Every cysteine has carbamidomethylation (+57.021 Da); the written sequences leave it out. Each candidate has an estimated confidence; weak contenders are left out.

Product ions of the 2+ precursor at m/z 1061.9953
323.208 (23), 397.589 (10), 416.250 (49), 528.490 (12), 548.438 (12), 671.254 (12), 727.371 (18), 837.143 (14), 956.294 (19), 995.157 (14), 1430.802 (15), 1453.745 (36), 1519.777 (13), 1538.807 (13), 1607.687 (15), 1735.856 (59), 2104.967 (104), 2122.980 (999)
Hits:
1. EEEGPEPPKAEAQEGEPTAK (weak)
Assignments: y4 416.250, b6 671.254, y17 1735.856, precursor 2122.980

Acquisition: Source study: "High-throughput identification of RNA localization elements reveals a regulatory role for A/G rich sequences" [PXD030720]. The biological source of the sample is Mus musculus. Desthiobiotinylated in vitro transcribed RNA probes on streptavidin beads incubated with differentiated CAD or N2a cell lysate; eluates TCA-precipitated, microwave-assisted trypsin digestion; nanoAcquity UPLC with Q Exactive, HCD; MaxQuant label-free. Conditions of this sample: material: RNA pull-down eluate from differentiated neuronal cell lysate; extract: desthiobiotinylated RNA affinity purification. Proteins were digested with trypsin. Tandem mass spectra were obtained on Q Exactive HF. Fragment peaks have been charge-reduced to 1+ wherever their charge could be determined.